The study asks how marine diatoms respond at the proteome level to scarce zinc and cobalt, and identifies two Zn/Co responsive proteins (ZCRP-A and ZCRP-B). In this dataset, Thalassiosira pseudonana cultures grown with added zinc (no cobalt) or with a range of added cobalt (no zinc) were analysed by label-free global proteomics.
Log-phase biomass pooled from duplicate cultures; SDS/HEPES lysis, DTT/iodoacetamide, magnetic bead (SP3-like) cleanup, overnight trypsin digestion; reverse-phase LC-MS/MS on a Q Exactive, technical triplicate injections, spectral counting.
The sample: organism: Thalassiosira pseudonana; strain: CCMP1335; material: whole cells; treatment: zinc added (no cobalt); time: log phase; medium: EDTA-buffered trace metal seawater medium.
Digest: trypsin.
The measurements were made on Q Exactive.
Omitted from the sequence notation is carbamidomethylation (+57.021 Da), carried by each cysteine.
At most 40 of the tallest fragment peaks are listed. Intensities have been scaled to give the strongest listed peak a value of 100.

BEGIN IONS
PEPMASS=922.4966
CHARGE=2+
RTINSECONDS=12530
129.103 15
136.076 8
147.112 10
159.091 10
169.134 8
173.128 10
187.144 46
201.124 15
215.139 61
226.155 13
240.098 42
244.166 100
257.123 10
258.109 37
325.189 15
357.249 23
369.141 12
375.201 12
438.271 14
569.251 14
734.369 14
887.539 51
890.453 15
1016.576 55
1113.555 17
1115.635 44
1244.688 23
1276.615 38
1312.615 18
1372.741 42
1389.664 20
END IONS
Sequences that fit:
  TLEQQEVEGVFNLLPK (0.99)
Formula: C83H134N20O27 | Calculated monoisotopic mass: 1842.9727 Da | Precursor mass error: +3.2 ppm | Share of listed intensity explained: 76% | Bonds covered: 10 of 15 | Source protein: Small ribosomal subunit protein uS2c (rps2, A0T0Q8) | Residues the ladder does not order: T1-L2, E3-Q4, G9-V10, F11-L13
Matched peaks: [(129.10, "y1-18"), (147.11, "y1"), (187.14, "a2"), (215.14, "b2"), (226.16, "y2-18"), (240.10, "internal-EQ-18"), (244.17, "y2"), (257.12, "internal-QQ"), (258.11, "internal-EQ"), (357.25, "y3"), (375.20, "internal-FNL"), (438.27, "internal-NLLP"), (887.54, "y8"), (1016.58, "y9"), (1113.56, "b10"), (1115.64, "y10"), (1244.69, "y11"), (1372.74, "y12")]